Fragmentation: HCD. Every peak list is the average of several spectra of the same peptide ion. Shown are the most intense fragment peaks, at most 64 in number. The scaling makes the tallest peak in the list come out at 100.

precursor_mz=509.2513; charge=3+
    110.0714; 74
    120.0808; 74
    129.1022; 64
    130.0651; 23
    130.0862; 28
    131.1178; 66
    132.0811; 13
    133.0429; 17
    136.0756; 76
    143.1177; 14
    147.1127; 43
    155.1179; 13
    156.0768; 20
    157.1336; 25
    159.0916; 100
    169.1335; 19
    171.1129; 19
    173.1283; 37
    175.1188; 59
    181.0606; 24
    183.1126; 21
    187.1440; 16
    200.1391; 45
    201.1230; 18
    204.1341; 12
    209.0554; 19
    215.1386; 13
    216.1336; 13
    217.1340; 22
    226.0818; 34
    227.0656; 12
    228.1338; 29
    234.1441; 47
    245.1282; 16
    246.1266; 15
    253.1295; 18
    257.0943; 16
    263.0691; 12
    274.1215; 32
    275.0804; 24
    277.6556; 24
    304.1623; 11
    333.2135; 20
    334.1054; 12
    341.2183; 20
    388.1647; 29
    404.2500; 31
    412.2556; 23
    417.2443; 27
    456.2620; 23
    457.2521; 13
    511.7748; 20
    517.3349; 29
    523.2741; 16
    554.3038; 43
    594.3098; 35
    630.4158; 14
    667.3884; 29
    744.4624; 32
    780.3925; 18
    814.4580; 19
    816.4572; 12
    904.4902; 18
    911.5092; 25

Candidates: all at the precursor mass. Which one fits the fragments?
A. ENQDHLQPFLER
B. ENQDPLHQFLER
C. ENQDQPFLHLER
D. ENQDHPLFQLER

Option C.

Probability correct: 99%
Peak labels:
F immonium	120.0808
H immonium	110.0714
y1	175.1188
y4	554.3038
b2-H2O	226.0818
y5	667.3884
y3	417.2443
y7	911.5092
y4 2+	277.6556
y7 2+	456.2620
y8-NH3 2+	511.7748
y6	814.4580
b2-NH3	227.0656
y2	304.1623